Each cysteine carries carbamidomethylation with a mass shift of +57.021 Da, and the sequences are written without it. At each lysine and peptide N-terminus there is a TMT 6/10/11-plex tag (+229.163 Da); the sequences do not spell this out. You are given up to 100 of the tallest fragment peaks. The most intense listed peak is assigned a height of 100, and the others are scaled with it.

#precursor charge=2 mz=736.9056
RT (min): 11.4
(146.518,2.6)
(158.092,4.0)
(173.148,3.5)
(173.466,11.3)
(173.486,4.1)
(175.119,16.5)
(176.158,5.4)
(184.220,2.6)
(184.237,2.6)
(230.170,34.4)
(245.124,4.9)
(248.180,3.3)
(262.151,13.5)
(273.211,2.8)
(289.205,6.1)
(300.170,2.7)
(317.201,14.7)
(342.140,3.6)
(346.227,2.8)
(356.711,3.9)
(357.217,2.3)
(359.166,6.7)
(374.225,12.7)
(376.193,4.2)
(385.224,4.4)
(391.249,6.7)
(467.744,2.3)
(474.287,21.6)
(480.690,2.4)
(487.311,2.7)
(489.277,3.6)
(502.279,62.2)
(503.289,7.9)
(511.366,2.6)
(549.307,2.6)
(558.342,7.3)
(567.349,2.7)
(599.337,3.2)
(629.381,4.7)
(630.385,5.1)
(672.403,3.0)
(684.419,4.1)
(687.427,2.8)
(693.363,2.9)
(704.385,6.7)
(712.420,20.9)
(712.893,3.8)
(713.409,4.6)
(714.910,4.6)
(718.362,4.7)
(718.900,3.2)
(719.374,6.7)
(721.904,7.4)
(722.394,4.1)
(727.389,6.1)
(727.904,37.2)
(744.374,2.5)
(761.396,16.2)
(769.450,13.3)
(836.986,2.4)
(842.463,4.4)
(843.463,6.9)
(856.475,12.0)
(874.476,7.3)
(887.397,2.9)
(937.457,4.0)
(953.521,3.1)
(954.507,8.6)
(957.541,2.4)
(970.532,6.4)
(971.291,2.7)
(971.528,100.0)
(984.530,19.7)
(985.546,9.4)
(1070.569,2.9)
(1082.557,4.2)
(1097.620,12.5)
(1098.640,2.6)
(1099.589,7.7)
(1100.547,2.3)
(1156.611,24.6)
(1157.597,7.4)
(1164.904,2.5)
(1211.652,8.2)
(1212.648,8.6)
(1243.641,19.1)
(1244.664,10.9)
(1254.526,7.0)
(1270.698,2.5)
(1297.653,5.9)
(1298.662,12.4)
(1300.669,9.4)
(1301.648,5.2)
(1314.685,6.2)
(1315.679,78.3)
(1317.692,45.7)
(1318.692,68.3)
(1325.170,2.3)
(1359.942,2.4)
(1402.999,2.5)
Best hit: SGQPLGSQLNSR
Estimated probability: 99%
Modified residues: only the fixed ones
Elemental formula: C58[13C]4H106N19[15N]O21
Cleavages seen: 11 of 11
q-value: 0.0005
Protein: Protein kinase domain-containing protein (CHLRE_02g117050v5, A0A2K3E3D1)
Organism: Chlamydomonas reinhardtii
Neutral mass: 1471.797 Da
Fragment matches: 158.092 is y1-17, 175.119 is y1, 230.170 is cleaved tag, 245.124 is y2-17, 262.151 is y2, 289.205 is a1, 317.201 is b1, 346.227 is a2, 359.166 is y3-17, 374.225 is b2, 376.193 is y3, 474.287 is a3, 489.277 is y4, 502.279 is b3, 599.337 is b4, 712.420 is b5, 727.904 is p-18^2, 744.374 is y7-17, 761.396 is y7, 769.450 is b6, 856.475 is b7, 874.476 is y8, 953.521 is y9-18, 954.507 is y9-17, 971.528 is y9, 984.530 is b8, 1082.557 is y10-17, 1097.620 is b9, 1099.589 is y10, 1156.611 is y11, 1211.652 is b10, 1212.648 is b10 isotope

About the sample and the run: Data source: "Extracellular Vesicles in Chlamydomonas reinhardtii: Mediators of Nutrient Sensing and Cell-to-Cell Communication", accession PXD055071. The sample under study is from Chlamydomonas reinhardtii. Experimental condition: material: extracellular vesicles from culture medium. The peptides result from digestion with trypsin. Precursors were fragmented using HCD; instrument: Orbitrap Fusion.